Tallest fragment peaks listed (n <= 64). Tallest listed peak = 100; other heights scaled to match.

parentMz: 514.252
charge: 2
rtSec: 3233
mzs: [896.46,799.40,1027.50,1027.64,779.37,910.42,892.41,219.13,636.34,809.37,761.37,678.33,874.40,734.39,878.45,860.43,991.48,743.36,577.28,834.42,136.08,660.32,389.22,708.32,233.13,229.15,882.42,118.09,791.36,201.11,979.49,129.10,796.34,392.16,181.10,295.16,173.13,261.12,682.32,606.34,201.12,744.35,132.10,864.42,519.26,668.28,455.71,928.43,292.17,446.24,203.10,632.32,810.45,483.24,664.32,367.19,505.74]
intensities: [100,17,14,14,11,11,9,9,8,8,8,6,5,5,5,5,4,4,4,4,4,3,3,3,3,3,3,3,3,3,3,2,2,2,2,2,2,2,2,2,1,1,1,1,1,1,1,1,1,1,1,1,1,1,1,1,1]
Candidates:
- MPYKGMTTV (prob. 99%)
Theoretical neutral mass: 1026.4878 Da
Matched intensity: 70%
Bond coverage: 7 of 8
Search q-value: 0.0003
Protein match: Dihydropyrimidinase-related protein 3 (DPYSL3, Q14195)
Organism: Homo sapiens
Precursor neutral mass: 1026.489 Da
What each peak is:
118.09: y1
136.08: imm(Y)
201.11: a2
201.12: y2-H2O
203.10: int(TT)
219.13: y2
233.13: int(PY-CO)
261.12: int(PY)
292.17: int(YK)
389.22: int(PYK)
392.16: b3
446.24: int(PYKG)
455.71: b8 2+
505.74: precursor-NH3 2+
577.28: b5
636.34: y6
678.33: int(PYKGMT)
708.32: b6
791.36: b7-H2O
799.40: y7
809.37: b7
878.45: y8-H2O
882.42: a8
892.41: b8-H2O
896.46: y8
910.42: b8
1027.50: precursor

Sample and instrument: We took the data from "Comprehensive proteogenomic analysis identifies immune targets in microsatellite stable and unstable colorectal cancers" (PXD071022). The sample material stems from Homo sapiens. Experimental condition: material: primary tumor tissue (colon); clinical group: colorectal adenocarcinoma; extract: HLA class I peptides (W6/32 immunoprecipitation). Digestion enzyme: none used. Acquisition was done on Orbitrap Ascend.